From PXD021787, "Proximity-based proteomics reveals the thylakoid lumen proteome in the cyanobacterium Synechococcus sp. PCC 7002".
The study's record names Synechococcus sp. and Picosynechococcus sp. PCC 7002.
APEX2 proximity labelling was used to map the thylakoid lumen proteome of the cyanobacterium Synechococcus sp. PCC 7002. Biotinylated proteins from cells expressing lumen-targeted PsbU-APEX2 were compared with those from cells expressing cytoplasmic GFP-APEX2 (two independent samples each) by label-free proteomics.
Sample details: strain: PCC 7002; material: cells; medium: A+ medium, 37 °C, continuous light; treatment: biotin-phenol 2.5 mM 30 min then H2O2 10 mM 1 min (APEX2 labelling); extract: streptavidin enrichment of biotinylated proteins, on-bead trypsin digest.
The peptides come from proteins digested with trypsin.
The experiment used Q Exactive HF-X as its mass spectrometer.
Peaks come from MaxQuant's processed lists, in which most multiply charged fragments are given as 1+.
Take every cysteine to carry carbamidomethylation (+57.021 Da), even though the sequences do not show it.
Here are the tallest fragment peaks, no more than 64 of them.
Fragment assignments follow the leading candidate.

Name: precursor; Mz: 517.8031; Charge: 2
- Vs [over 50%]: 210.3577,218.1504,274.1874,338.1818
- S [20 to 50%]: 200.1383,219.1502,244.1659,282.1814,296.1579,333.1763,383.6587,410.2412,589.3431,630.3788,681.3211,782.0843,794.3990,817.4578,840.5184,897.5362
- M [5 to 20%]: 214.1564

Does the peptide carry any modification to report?
No modification to report.

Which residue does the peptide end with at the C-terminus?
Lysine, written K.

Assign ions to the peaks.
200.1383 (y2-18), 218.1504 (y2), 282.1814 (PIA internal), 333.1763 (y3), 589.3431 (b6), 630.3788 (y6), 817.4578 (b8), 840.5184 (y8), 897.5362 (y9)

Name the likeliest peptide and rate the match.
HGPIALLDAK
Estimated probability: 99%